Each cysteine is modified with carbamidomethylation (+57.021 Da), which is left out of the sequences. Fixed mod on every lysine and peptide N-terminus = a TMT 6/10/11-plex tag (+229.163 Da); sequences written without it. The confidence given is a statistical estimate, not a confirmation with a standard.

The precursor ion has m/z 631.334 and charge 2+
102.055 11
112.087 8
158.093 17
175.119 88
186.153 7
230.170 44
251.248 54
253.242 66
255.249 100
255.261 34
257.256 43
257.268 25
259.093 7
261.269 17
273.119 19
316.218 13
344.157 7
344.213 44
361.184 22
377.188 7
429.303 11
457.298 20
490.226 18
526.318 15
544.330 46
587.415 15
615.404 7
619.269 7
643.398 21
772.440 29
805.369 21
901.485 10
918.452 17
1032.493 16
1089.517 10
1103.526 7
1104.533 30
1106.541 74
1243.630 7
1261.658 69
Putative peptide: NLSVEEADR (0.99)
Modified residues: only the fixed ones | Molecular formula: C49[13C]4H89N14[15N]O20 | Theoretical neutral mass: 1260.6513 Da | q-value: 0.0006 | Precursor neutral mass: 1260.653 Da
Matched peaks: 175.119 is y1 | 1261.658 is prec | 544.330 is b3 | 230.170 is tag ion | 344.213 is b1 | 772.440 is b5 | 361.184 is y3 | 643.398 is b4 | 805.369 is y7 | 457.298 is b2 | 273.119 is y2-NH3 | 490.226 is y4 | 918.452 is y8 | 158.093 is y1-NH3 | 526.318 is b3-H2O | 316.218 is a1 | 102.055 is imm. E | 429.303 is a2 | 901.485 is b6 | 112.087 is imm. R-NH3 | 344.157 is y3-NH3 | 615.404 is a4 | 619.269 is y5

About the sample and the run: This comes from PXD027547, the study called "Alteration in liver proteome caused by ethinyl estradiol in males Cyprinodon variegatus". Material from Cyprinodon variegatus was analysed. Sample conditions: run type: fraction series; material: liver; sex: male; TMT mix: 5 ethinyl estradiol 100 ng/L pools and 5 solvent control (DMSO) pools; time: 7 days exposure. The digestion used trypsin. MS instrument: LTQ Orbitrap Elite.